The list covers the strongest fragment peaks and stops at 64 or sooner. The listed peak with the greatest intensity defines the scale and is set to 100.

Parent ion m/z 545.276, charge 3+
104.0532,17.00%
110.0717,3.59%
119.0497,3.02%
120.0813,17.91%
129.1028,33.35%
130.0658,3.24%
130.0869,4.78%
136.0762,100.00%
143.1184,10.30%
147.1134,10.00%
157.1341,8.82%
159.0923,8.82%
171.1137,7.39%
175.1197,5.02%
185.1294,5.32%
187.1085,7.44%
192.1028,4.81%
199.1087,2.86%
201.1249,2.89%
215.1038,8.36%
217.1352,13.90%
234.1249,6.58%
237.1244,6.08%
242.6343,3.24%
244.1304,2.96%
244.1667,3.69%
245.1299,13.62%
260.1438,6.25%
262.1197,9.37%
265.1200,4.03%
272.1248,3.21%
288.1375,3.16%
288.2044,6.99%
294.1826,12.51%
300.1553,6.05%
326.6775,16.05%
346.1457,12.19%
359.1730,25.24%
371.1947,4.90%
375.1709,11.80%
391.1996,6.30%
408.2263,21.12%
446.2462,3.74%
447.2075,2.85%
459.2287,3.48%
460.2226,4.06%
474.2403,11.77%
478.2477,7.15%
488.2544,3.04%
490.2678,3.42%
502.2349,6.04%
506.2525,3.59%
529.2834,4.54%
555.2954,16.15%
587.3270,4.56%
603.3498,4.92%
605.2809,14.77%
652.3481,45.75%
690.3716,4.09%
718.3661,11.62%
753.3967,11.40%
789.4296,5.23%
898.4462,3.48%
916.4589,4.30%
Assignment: MKDVMIYTPFNFK
Confidence in the match: firm, 99%
Calculated monoisotopic mass: 1632.8044 Da | Intensity explained: 79% | Cleavages seen: 11 of 12 | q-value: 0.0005 | Stretches of unproven order: M1-K2
Identified fragments:
Y immonium 136.0762
y5 652.3481
y1-H2O 129.1028
int PFN 359.1730
y3 408.2263
F immonium 120.0813
M immonium 104.0532
y4 555.2954
y5++ 326.6775
b5 605.2809
int PF-CO 217.1352
int PF 245.1299
y2 294.1826
int DVM 346.1457
b3 375.1709
b4 474.2403
b6 718.3661
y6 753.3967
y1 147.1134
int FN 262.1197
int DV 215.1038
int DV-CO 187.1085
int TP-CO 171.1137
int FN-CO 234.1249
y3-NH3 391.1996
b2 260.1438
int YT-CO 237.1244
y1-NH3 130.0869
y7 916.4589
a6 690.3716
int TPFN 460.2226
int YT 265.1200
a4 446.2462
int DVMI 459.2287
y7-H2O 898.4462
int KD 244.1304
int TP 199.1087

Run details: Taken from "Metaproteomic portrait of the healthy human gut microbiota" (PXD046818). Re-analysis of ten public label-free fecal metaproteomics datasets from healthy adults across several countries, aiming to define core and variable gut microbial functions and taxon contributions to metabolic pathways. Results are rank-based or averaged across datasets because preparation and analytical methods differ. Recorded for this sample: organism: human gut metagenome; material: feces; clinical group: healthy. The peptides result from digestion with trypsin. Tandem mass spectra were obtained on orbitrap by means of HCD fragmentation.